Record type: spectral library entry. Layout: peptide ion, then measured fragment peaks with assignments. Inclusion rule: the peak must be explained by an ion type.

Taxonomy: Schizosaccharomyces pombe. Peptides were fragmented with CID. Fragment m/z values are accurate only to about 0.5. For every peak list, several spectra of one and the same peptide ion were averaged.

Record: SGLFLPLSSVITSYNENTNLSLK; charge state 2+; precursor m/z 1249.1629
490.30|5.7%[a5] 500.40|7.5%[b5-H2O]
518.50|11.0%[b5] 597.50|7.6%[b6-H2O]
789.40|15.4%[y7] 797.50|5.3%[b8-H2O]
918.60|12.8%[y8] 983.60|13.7%[b10-H2O]
984.60|7.6%[b10-H2O M+1] 990.80|33.2%[y18²⁺]
1015.60|5.6%[y9-NH3] 1032.60|41.8%[y9]
1033.60|17.6%[y9 M+1] 1038.30|6.4%[y19-H2O²⁺]
1047.10|25.5%[y19²⁺] 1096.60|10.6%[b11-H2O]
1114.70|20.6%[b11] 1195.60|48.4%[y10]
1196.60|22.4%[y10 M+1] 1215.70|18.8%[b12]
1216.70|10.7%[b12 M+1] 1265.60|4.3%[y11-NH3]
1282.60|65.9%[y11] 1283.70|22.0%[y11 M+1]
1383.60|100.0%[y12] 1384.70|43.8%[y12 M+1]
1447.90|6.6%[b14-H2O] 1465.70|11.7%[b14]
1496.80|76.9%[y13] 1497.70|33.4%[y13 M+1]
1595.80|20.2%[y14] 1596.70|10.6%[y14 M+1]
1682.90|22.0%[y15] 1683.80|12.4%[y15 M+1]
1708.90|11.2%[b16] 1980.10|64.6%[y18]
1981.00|55.4%[y18 M+1]
Confidence: secure, 99%

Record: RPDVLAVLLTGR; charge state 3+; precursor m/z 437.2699
232.20|38.5%[y2] 237.10|7.8%[b2-NH3]
326.70|9.8%[b6²⁺] 329.70|7.0%[y6²⁺]
333.20|51.4%[y3] 365.40|12.0%[y7²⁺]
376.20|70.9%[b7²⁺] 446.30|41.6%[y4]
489.30|73.2%[b9²⁺] 530.80|35.7%[b10-H2O²⁺]
539.80|100.0%[b10²⁺] 577.60|12.4%[y11²⁺]
581.40|14.2%[b5] 652.30|19.5%[b6]
751.40|63.3%[b7] 864.50|9.1%[b8]
Confidence: secure, 99%

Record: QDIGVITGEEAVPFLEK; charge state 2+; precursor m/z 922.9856
389.30|3.4%[y3] 397.30|5.3%[b4-NH3]
495.30|2.9%[b5-H2O] 496.30|7.3%[b5-NH3]
513.30|3.8%[b5] 609.20|6.0%[b6-NH3]
626.30|4.1%[b6] 633.40|100.0%[y5]
634.40|19.5%[y5 M+1] 709.50|3.2%[b7-H2O]
710.40|5.3%[b7-NH3] 727.50|2.9%[b7]
732.50|15.0%[y6] 733.50|3.5%[y6 M+1]
803.50|8.2%[y7] 804.40|2.9%[y7 M+1]
895.40|6.5%[b9-H2O] 913.90|27.6%[p-H2O²⁺]
1025.40|2.8%[b10-NH3] 1042.30|3.0%[b10]
1061.60|5.6%[y9] 1095.60|3.6%[b11-H2O]
1096.50|6.2%[b11-NH3] 1097.50|3.0%[b11-NH3 M+1]
1113.50|7.4%[b11] 1114.60|2.8%[b11 M+1]
1118.50|26.7%[y10] 1119.50|11.4%[y10 M+1]
1194.60|15.3%[b12-H2O] 1195.40|17.7%[b12-NH3]
1196.50|6.2%[b12-NH3 M+1] 1212.50|37.7%[b12]
1213.60|15.5%[b12 M+1] 1219.50|34.6%[y11]
1220.60|14.6%[y11 M+1] 1332.60|28.3%[y12]
1333.60|13.9%[y12 M+1] 1488.70|6.8%[y14]
1489.80|4.6%[y14 M+1] 1569.70|3.3%[b15]
Confidence: secure, 99%

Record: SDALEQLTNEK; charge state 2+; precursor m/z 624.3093
203.00|7.4%[b2] 274.10|22.9%[b3]
276.20|13.2%[y2] 359.20|8.4%[a4]
369.20|11.0%[b4-H2O] 387.20|15.2%[b4]
390.20|68.9%[y3] 491.30|78.4%[y4]
492.40|12.1%[y4 M+1] 498.20|15.1%[b5-H2O]
516.30|23.9%[b5] 523.40|20.2%[y9²⁺]
586.50|7.3%[y5-H2O] 604.30|43.5%[y5]
615.20|91.8%[p-H2O²⁺] 644.40|14.7%[b6]
714.40|9.3%[y6-H2O] 715.40|10.5%[y6-NH3]
732.40|67.4%[y6] 733.40|13.7%[y6 M+1]
757.30|45.2%[b7] 840.40|23.8%[b8-H2O]
858.50|50.8%[b8] 859.40|13.3%[b8 M+1]
861.40|100.0%[y7] 862.40|25.0%[y7 M+1]
954.50|10.0%[b9-H2O] 955.50|10.8%[b9-NH3]
972.40|17.9%[b9] 973.40|9.2%[b9 M+1]
974.50|22.4%[y8] 975.60|8.3%[y8 M+1]
1045.70|13.1%[y9] 1101.50|15.5%[b10]
Confidence: secure, 99%

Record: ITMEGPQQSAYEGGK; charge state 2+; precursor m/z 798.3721
261.20|9.1%[y3] 328.30|5.3%[b3-H2O]
372.20|3.1%[y4-H2O] 390.40|7.0%[y4]
447.30|4.2%[a4] 475.30|10.6%[b4]
553.30|21.3%[y5] 554.20|4.5%[y5 M+1]
561.40|16.9%[y11²⁺] 624.40|11.9%[y6]
625.90|12.4%[y12²⁺] 691.60|70.3%[y13²⁺]
711.40|32.9%[y7] 712.50|7.3%[y7 M+1]
739.50|4.0%[b7-H2O] 742.10|13.4%[y14²⁺]
757.30|5.2%[b7] 822.40|6.1%[y8-NH3]
839.50|13.9%[y8] 840.60|6.0%[y8 M+1]
867.50|5.0%[b8-H2O] 885.50|8.4%[b8]
886.60|3.2%[b8 M+1] 950.50|3.1%[y9-NH3]
972.60|3.6%[b9] 1025.50|4.5%[b10-H2O]
1043.50|6.2%[b10] 1047.60|3.0%[y10-NH3]
1064.60|47.4%[y10] 1065.60|21.0%[y10 M+1]
1104.50|3.4%[y11-NH3] 1121.50|100.0%[y11]
1122.60|45.0%[y11 M+1] 1206.60|6.8%[b11]
1207.70|3.3%[b11 M+1] 1232.60|4.4%[y12-H2O]
1250.60|21.6%[y12] 1251.60|9.3%[y12 M+1]
1317.80|4.6%[b12-H2O] 1335.70|7.7%[b12]
1336.70|4.2%[b12 M+1] 1381.70|8.0%[y13]
1382.70|4.4%[y13 M+1] 1392.60|3.0%[b13]
Confidence: secure, 99%